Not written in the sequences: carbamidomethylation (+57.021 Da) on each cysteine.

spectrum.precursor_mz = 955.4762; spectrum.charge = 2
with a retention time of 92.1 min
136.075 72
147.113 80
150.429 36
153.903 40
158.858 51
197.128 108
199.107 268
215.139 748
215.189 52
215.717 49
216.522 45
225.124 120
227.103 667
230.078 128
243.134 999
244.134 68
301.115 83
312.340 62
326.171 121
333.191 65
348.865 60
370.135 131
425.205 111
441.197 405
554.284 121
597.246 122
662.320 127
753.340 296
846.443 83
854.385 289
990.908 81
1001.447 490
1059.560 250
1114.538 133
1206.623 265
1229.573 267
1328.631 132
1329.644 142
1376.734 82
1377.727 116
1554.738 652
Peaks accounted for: {"y1 +K": 147.113, "y3 +YD": 425.205, "y5 +GD": 597.246, "y7 +GV": 753.340, "y8 +T": 854.385, "y9 +F": 1001.447, "y10 +I": 1114.538, "y11 +D": 1229.573, "y12 +V": 1328.631, "y14 +PE": 1554.738, "b2 +EL": 243.134, "y2-H2O": 244.134, "b2-H2O": 225.124, "a2": 215.139, "PE-CO internal": 199.107, "PE internal": 227.103, "PEV internal": 326.171, "PEVD internal": 441.197, "PEVDI internal": 554.284, "imm(Y)": 136.075, "y12+i": 1329.644}
Rank 1: ELIPEVDIFTGVGDYDK (99%)
PTMs: none; Elemental formula: C87H132N18O30; Theoretical neutral mass: 1908.9357 Da; Matched intensity: 77%; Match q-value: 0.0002; From protein: Ribosomal protein uS12 methylthiotransferase RimO (rimO, O25434); Neutral mass: 1908.938 Da

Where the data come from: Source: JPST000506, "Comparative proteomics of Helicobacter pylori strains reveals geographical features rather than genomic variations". Conditions of this sample: organism: Helicobacter pylori. Proteins were proteolysed with trypsin.